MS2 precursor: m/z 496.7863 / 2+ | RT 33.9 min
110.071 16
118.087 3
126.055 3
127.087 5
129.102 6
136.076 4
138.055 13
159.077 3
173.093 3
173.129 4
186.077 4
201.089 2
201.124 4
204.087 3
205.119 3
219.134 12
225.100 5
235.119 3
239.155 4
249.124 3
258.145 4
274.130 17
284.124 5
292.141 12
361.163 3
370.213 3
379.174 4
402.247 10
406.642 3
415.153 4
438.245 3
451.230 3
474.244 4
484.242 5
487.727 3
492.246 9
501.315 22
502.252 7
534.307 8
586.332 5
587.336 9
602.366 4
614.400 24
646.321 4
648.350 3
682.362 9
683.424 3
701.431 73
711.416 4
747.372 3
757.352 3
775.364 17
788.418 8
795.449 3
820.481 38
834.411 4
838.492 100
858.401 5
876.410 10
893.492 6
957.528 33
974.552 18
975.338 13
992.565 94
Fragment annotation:
- immonium H, 110.071
- y1, 118.087
- a2, 127.087
- internal-SI-28, 173.129
- internal-SI, 201.124
- internal-HS, 225.100
- internal-PH, 235.119
- b3-18, 274.130
- b3, 292.141
- b4-18, 361.163
- b4, 379.174
- y4, 402.247
- b9^2, 438.245
- b5-18, 474.244
- y5, 501.315
- internal-PHSIV, 534.307
- y6, 614.400
- b7, 648.350
- y7-18, 683.424
- y7, 701.431
- y8-18, 820.481
- y8, 838.492
- parent, 992.565
First choice: GPHSIVGRAV (confidence 0.99)
Modified residues: none
Chemical formula: C43H73N15O12
Monoisotopic mass: 991.5563 Da
Share of listed intensity explained: 63%
Source protein: Extracellular superoxide dismutase [Cu-Zn] (SOD3, P08294)
Location: 169-178
Neutral mass: 991.558 Da
Residues the ladder does not order: G1-P2, R8-A9
Further peaks fit a co-eluting peptide: KEYAPGETV [z=2] - y2 219.134, b2 258.145, b4 492.246, y5 502.252, b6 646.321, b7 775.364, b8 876.410

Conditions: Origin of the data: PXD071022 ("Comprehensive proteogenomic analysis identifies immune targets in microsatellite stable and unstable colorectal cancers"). The biological source of the sample is Homo sapiens. Experimental condition: material: primary tumor tissue (large intestine); clinical group: mucinous adenocarcinoma; extract: HLA class I peptides (W6/32 immunoprecipitation). These are peptides measured without any protease digest. Which instrument? Orbitrap Ascend.